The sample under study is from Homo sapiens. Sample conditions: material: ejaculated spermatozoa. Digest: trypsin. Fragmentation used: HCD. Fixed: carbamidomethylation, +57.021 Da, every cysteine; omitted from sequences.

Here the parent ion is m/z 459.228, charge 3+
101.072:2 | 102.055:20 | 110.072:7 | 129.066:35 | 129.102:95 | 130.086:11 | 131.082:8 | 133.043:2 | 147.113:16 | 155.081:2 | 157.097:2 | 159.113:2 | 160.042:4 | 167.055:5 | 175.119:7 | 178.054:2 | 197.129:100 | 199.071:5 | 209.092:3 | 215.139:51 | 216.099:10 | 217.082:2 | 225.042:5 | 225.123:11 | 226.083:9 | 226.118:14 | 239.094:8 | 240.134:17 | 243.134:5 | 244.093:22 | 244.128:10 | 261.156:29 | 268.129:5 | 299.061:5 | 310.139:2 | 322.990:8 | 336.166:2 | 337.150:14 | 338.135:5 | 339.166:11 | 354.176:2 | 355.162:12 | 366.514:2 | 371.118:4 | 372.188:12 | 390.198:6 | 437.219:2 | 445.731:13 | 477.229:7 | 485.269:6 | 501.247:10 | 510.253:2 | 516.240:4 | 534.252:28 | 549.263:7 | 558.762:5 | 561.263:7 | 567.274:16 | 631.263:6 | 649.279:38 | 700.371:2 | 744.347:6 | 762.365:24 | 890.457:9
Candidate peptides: {"EINEKIDGSENK": "99%"}
Molecular formula: C56H94N16O24
Calculated monoisotopic mass: 1374.6627 Da
Share of listed intensity explained: 64%
From protein: A-kinase anchor protein 3 (AKAP3, O75969)
Location: 142-153
Taxon: Homo sapiens
Stretches of unproven order: E1-I2
Fragment ions: 102.055 a1 | 129.102 y1-H2O | 130.086 y1-NH3 | 131.082 y2++ | 147.113 y1 | 199.071 internal-SE-H2O | 215.139 a2 | 216.099 internal-NE-CO | 217.082 internal-SE | 225.123 b2-H2O | 226.083 internal-NE-H2O | 243.134 b2 | 244.093 internal-NE | 244.128 y2-NH3 | 261.156 y2 | 339.166 b3-H2O | 372.188 y3-H2O | 390.198 y3 | 437.219 y8-NH3++ | 445.731 y8++ | 477.229 y4 | 485.269 internal-INEK | 501.247 y9-H2O++ | 510.253 y9++ | 516.240 y5-H2O | 534.252 y5 | 549.263 b10-H2O++ | 558.762 y10-NH3++ | 567.274 y10++ | 631.263 y6-H2O | 649.279 y6 | 744.347 y7-H2O | 762.365 y7 | 890.457 y8